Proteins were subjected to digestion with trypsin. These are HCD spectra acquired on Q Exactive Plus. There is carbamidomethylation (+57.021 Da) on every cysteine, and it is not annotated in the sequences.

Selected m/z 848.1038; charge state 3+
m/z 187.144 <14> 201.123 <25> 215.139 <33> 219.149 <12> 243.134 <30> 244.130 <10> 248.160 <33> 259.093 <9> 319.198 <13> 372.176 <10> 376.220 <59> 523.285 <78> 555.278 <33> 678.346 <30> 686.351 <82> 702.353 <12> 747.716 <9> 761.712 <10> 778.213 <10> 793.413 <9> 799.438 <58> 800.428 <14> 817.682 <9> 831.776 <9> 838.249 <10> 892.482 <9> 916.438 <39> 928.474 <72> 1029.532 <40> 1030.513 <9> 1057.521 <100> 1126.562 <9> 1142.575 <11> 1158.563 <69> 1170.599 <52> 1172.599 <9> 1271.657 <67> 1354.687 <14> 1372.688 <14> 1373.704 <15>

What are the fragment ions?
  248.160 y2 +TK
  319.198 y3 +A
  376.220 y4 +G
  523.285 y5 +F
  686.351 y6 +Y
  799.438 y7 +L
  928.474 y8 +E
  1057.521 y9 +E
  1170.599 y10 +L
  244.130 b2 +KD
  555.278 b5 +PDV
  702.353 b6 +F
  916.438 b8 +VD
  1029.532 b9 +L
  1158.563 b10 +E
  1271.657 b11 +L
  1372.688 b12 +T
  1354.687 b12-H2O
  678.346 b12-NH3(2+)
  187.144 internal-LT-CO
  215.139 internal-LT
  243.134 internal-LE
  259.093 internal-EE
  372.176 internal-LEE

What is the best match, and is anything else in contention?
KDPDVFVDLELTLEELYFGATK (99%)

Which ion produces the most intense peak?
The signal at m/z 1057.521 is annotated y9: the last 9 residues (EELYFGATK), charge 1+.